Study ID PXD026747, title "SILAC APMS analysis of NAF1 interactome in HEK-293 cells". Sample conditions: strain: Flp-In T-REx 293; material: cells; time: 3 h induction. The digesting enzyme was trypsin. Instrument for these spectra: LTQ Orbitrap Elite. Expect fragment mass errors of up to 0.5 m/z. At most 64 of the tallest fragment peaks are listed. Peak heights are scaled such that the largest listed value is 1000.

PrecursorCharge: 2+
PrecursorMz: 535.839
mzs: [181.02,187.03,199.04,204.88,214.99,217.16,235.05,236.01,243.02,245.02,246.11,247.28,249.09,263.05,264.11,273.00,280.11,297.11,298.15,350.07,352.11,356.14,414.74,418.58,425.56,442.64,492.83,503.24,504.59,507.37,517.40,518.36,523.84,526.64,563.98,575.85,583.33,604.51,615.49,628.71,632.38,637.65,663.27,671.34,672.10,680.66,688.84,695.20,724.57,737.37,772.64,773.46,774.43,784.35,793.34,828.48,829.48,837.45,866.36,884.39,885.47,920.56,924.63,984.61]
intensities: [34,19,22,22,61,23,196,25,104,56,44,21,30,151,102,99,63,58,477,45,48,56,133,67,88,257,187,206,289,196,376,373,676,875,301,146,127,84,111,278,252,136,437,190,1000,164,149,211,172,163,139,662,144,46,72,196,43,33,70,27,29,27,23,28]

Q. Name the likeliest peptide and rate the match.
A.
- IELK(+4)GIDFK(+4) [probable, 95%]

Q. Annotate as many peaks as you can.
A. [(526.64, "prec-H2O²⁺"), (773.46, "b(7)"), (298.15, "y(2)"), (828.48, "y(7)"), (774.43, "b(7)+i"), (414.74, "y(7)²⁺"), (583.33, "y(5)"), (243.02, "b(2)"), (280.11, "y(2)-H2O"), (214.99, "a(2)"), (356.14, "b(3)"), (829.48, "y(7)+i"), (920.56, "b(8)")]

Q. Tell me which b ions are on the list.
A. b2, b3, b7 and b8.

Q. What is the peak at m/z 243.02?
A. m/z 243.02 is identified as b(2), representing the first 2 residues (IE), charge 1+.

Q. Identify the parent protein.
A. Green fluorescent protein (GFP, P42212, Aequorea victoria), residues 123 to 131.

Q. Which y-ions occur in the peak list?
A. y2, y5 and y7.